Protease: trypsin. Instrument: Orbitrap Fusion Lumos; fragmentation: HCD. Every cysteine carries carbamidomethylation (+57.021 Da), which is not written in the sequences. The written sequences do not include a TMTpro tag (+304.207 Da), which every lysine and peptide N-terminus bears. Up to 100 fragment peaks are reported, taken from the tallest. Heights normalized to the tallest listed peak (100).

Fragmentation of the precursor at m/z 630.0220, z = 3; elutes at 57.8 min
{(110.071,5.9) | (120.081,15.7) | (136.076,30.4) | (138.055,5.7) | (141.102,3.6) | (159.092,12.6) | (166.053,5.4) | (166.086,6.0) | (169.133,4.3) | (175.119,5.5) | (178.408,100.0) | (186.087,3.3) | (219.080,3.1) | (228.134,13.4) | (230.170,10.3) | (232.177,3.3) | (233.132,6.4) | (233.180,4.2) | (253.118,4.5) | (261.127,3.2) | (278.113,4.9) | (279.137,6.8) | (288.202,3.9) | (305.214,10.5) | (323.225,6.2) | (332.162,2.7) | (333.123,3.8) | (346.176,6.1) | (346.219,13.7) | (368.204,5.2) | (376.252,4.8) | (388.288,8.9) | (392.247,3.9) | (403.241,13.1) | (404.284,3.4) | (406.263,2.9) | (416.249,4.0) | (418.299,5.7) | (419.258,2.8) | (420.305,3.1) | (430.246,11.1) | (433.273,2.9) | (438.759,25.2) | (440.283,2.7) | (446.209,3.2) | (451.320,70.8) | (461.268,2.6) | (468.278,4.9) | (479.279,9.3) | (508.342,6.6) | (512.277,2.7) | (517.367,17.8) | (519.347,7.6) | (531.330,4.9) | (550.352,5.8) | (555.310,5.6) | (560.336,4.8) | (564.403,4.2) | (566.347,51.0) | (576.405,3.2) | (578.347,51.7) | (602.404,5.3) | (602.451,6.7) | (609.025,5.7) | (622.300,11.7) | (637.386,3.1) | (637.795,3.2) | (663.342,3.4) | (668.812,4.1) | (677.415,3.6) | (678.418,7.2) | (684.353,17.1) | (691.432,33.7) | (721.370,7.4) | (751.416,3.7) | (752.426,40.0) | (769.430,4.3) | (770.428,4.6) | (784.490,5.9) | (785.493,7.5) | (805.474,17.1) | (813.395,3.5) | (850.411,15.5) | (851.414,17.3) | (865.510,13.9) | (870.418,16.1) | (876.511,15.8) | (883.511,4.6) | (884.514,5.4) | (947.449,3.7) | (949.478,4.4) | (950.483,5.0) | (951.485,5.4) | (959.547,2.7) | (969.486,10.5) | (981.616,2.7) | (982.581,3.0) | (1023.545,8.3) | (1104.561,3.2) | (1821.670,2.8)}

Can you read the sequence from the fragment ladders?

The neutral mass is 1887.044 Da for the 3+ precursor at m/z 630.0220.

With water plus a proton (19.018) as the starting point, the y ladder from the C-terminus reads:
y1 451.320: +432.302 = K(+304.21)
y2 566.347: +115.027 = D
y3 752.426: +186.079 = W
y4 865.510: +113.084 = L/I
From the last y ion to the whole peptide (MH+): 1022.54 = an open gap

b series, N-terminal residue first, counted from a proton (1.007):
b1 392.247: +391.240 = S with the terminal +304.21
b2 479.279: +87.032 = S
b3 578.347: +99.068 = V
b4 691.432: +113.085 = L/I
b5 805.474: +114.042 = N
b6 876.511: +71.037 = A
b7 1023.545: +147.034 = M(+15.99)

The peptide assignment is SSVINAM(ox)LWDK, for which the calculated mass is 1887.042 Da. The steps do not tell L from I, so the letters chosen there are not shown by the ladders.

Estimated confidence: 99%
Annotated peaks: imm. W 159.092 | cleaved tag 305.214 | internal AM(ox)L 332.162 | internal NAM(ox) 333.123 | y3-NH3^2 368.204 | b1 392.247 | internal INAM(ox) 446.209 | y1 451.320 | b2-H2O 461.268 | b2 479.279 | a3 550.352 | b3-H2O 560.336 | y2 566.347 | b3 578.347 | b4 691.432 | y3 752.426 | b5 805.474 | y4 865.510 | b6 876.511 | b7-CH4SO 959.547 | b7 1023.545